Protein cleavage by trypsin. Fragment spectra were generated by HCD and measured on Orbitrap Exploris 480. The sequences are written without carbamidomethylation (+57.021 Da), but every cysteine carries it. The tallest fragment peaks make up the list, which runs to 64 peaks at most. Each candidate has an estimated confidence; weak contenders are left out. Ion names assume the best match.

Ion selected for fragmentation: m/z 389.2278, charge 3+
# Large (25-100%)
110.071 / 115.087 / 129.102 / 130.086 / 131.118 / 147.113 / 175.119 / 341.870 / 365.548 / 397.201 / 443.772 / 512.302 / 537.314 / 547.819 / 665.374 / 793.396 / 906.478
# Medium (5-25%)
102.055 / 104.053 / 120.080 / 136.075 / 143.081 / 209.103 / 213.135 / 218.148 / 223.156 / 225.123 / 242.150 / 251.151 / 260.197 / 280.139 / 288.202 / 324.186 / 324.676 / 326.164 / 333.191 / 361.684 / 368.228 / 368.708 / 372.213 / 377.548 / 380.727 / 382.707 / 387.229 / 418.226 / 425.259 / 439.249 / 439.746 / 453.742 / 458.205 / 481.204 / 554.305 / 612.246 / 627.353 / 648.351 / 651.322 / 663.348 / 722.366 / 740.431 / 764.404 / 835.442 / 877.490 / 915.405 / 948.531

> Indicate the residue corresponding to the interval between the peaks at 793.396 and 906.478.
Gap: 113.082 | Match: leucine or isoleucine (L/I) | Residue mass: 113.084

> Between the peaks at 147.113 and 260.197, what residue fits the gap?
Gap: 113.084 | Match: leucine or isoleucine (L/I) | Residue mass: 113.084

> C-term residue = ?
K, that is, lysine.

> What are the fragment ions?
| m/z | ion |
|---|---|
| 147.113 | y1 |
| 260.197 | y2 |
| 387.229 | y6^2+ |
| 443.772 | y7^2+ |
| 512.302 | y8^2+ |
| 341.870 | y8^3+ |
| 547.819 | y9^2+ |
| 365.548 | y9^3+ |
| 143.081 | b2 |
| 280.139 | b3 |
| 793.396 | b7 |
| 397.201 | b7^2+ |
| 906.478 | b8 |
| 453.742 | b8^2+ |
| 129.102 | y1-H2O |
| 130.086 | y1-NH3 |
| 115.087 | a2 |
| 102.055 | imm E |
| 110.071 | imm H |

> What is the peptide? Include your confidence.
AAHIRDEIIK (prob. 99%)
Apparently also in the isolation window: HLDDMEHIR, 3+, precursor 389.19. Ions: y1 175.119, b2 251.151, y2 288.202, y3 425.259, b4 481.204, y4 554.305, b5 612.246